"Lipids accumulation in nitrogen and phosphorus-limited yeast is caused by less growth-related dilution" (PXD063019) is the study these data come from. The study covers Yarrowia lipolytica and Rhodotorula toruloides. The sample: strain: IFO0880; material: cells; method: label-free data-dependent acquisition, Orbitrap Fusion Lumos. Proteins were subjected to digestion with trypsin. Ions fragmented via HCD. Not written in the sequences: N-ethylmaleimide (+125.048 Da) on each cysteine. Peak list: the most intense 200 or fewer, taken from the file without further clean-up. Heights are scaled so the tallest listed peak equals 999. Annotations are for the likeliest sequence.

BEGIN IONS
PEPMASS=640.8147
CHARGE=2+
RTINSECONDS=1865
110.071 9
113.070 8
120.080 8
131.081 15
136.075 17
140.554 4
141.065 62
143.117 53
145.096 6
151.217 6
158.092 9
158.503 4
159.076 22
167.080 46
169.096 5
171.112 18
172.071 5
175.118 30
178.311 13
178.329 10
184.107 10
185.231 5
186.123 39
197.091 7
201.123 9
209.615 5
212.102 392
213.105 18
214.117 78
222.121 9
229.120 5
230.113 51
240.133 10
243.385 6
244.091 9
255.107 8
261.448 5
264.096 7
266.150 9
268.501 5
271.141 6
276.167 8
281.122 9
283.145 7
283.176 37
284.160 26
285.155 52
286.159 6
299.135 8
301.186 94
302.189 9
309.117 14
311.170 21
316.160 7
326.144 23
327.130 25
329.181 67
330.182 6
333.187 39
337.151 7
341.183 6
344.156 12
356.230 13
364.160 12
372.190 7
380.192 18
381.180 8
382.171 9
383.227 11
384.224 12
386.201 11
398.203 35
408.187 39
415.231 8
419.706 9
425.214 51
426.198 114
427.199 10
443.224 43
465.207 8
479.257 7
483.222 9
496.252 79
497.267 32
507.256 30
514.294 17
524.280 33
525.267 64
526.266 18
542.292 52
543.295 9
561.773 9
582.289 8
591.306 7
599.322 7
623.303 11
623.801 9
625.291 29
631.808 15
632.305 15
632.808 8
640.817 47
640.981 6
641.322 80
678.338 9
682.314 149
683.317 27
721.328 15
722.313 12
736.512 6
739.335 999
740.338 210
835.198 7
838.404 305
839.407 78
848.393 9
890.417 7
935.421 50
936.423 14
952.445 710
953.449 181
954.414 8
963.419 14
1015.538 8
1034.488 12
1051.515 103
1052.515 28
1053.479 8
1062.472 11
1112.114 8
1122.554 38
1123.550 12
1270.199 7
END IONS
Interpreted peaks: 131.081 -> a2; 136.075 -> imm Y; 141.065 -> b2-H2O; 143.117 -> int. AV-CO; 158.092 -> y1-NH3; 159.076 -> b2; 171.112 -> int. AV; 175.118 -> y1; 186.123 -> int. VN-CO; 212.102 -> b3-H2O; 213.105 -> b3-H2O iso1; 214.117 -> int. VN; 230.113 -> b3; 244.091 -> int. GGE; 271.141 -> int. NVG; 276.167 -> y2; 285.155 -> int. AVN; 286.159 -> int. AVN iso1; 301.186 -> a4; 302.189 -> a4 iso1; 311.170 -> b4-H2O; 316.160 -> y3-NH3; 329.181 -> b4; 330.182 -> b4 iso1; 333.187 -> y3; 384.224 -> int. AVNV; 386.201 -> int. TAVN; 415.231 -> a5; 419.706 -> y8++; 425.214 -> b5-H2O; 426.198 -> b5-NH3; 427.199 -> b5-NH3 iso1; 443.224 -> b5; 496.252 -> y4; 514.294 -> a6; 524.280 -> b6-H2O; 525.267 -> b6-NH3; 526.266 -> b6-NH3 iso1; 542.292 -> b6; 543.295 -> b6 iso1; 582.289 -> b7-NH3; 625.291 -> y5; 631.808 -> parent-H2O++; 632.305 -> parent-H2O++ iso1; 632.808 -> parent-H2O++ iso2; 640.817 -> parent++; 682.314 -> y6; 683.317 -> y6 iso1; 721.328 -> y7-H2O; 722.313 -> y7-NH3; 739.335 -> y7; 740.338 -> y7 iso1; 838.404 -> y8; 839.407 -> y8 iso1; 935.421 -> y9-NH3; 936.423 -> y9-NH3 iso1; 952.445 -> y9; 953.449 -> y9 iso1; 1034.488 -> y10-NH3; 1051.515 -> y10; 1052.515 -> y10 iso1; 1122.554 -> y11; 1123.550 -> y11 iso1
Ranking:
1) GTAVNVGGEYGTR (secure)
Chemical formula: C53H85N17O20 | Calculated mass: 1279.6157 Da | Bonds covered: 11 of 12 | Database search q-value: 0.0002 | Precursor neutral mass: 1279.615 Da | Order not fixed by the main ion series: G1-T2